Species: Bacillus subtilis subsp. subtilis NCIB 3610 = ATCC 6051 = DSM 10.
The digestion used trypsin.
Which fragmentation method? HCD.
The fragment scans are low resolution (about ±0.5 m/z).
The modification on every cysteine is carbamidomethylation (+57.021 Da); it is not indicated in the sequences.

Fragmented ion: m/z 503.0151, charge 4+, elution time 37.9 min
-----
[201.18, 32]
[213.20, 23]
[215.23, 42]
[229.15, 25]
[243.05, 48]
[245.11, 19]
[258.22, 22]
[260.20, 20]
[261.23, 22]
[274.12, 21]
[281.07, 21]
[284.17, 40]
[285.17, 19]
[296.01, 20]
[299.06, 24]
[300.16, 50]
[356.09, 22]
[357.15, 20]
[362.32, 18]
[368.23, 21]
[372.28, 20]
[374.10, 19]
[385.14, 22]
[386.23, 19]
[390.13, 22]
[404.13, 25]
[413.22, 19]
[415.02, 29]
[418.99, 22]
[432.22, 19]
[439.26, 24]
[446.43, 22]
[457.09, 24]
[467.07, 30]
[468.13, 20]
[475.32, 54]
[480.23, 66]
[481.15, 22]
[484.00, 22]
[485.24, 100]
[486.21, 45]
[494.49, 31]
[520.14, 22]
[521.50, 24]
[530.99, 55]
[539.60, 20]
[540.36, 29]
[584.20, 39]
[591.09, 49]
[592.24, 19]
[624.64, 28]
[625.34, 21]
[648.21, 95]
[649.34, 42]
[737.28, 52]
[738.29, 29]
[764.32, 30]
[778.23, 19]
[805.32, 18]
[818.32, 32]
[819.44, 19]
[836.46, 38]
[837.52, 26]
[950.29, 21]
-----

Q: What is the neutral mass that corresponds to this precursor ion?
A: Result 2008.031 Da; calc: (m/z − 1.00728) × 4.

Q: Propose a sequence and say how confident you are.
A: KM(ox)EDAGLGIELVEQPVHK
Confidence: 99%

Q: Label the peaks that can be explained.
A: 284.17 = y2 +HK | 480.23 = y4 +PV | 737.28 = y6 +EQ | 836.46 = y7 +V | 475.32 = y8²⁺ +L | 625.34 = y11²⁺ +GIE | 520.14 = b4 | 591.09 = b5 +A | 648.21 = b6 +G | 818.32 = b8 +LG | 530.99 = b10²⁺ +IE | 481.15 = y4 13C | 592.24 = b5 13C | 649.34 = b6 13C | 738.29 = y6 13C | 837.52 = y7 13C

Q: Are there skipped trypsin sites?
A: The chain stayed uncut after K1, which makes 1.